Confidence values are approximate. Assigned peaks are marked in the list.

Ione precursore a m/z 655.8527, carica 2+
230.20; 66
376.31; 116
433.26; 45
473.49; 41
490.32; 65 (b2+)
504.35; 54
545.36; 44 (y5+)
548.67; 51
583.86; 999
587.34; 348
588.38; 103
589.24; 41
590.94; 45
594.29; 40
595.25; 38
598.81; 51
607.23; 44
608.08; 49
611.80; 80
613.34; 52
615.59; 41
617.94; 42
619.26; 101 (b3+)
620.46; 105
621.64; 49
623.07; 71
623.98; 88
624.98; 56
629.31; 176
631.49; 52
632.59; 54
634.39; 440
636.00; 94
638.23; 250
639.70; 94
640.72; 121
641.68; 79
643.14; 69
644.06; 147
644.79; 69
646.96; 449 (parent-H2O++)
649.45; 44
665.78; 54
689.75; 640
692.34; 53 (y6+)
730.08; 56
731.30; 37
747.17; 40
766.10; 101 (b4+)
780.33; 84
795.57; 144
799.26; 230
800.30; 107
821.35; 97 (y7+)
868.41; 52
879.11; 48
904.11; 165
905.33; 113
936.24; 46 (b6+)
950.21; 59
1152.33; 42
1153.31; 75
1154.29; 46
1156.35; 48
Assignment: (tmt)-MEEFIGTVR
Match confidence: probable
Modified residues: a TMT 6/10/11-plex tag on the N-terminus; Chemical formula: C55[13C]4H96N13[15N]O17S; Share of listed intensity explained: 13%; Source protein: Son of sevenless homolog 1 (SOS1, Q07889); Position in protein: 714-722; Observed mass: 1309.691 Da

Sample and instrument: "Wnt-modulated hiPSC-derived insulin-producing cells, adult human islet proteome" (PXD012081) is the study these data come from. Taxon: Homo sapiens. Enzymatic digestion was performed using trypsin. The measurements used Orbitrap Fusion as the mass spectrometer and CID for fragmentation. Fragment tolerance: 0.5 m/z.